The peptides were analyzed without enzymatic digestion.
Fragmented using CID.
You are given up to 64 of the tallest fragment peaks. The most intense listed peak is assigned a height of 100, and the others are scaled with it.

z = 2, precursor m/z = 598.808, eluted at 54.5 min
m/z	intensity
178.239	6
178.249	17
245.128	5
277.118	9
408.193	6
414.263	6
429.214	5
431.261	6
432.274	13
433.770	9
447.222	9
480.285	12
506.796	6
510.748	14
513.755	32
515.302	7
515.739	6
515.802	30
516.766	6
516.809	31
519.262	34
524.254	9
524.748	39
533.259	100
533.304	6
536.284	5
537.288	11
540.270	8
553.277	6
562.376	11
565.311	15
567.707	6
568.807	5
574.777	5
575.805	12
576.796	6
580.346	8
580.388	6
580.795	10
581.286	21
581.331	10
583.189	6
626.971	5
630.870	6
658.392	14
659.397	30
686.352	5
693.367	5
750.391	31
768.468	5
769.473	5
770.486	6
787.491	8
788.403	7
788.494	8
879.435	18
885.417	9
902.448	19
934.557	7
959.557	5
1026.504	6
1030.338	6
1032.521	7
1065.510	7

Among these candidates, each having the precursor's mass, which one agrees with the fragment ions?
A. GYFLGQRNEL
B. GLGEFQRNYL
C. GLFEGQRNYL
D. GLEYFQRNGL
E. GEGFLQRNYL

Option C, GLFEGQRNYL. Ion matches (b and y): 2 for A, 8 for B, 11 for C, 4 for D and 6 for E.

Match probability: 99%
Peaks accounted for:
* 565.311 = y4
* 693.367 = y5
* 750.391 = y6
* 879.435 = y7
* 1026.504 = y8
* 513.755 = y8++
* 447.222 = b4
* 788.403 = b7
* 902.448 = b8
* 1065.510 = b9
* 533.259 = b9++
* 429.214 = b4-H2O
* 885.417 = b8-NH3
* 524.254 = b9-H2O++
* 524.748 = b9-NH3++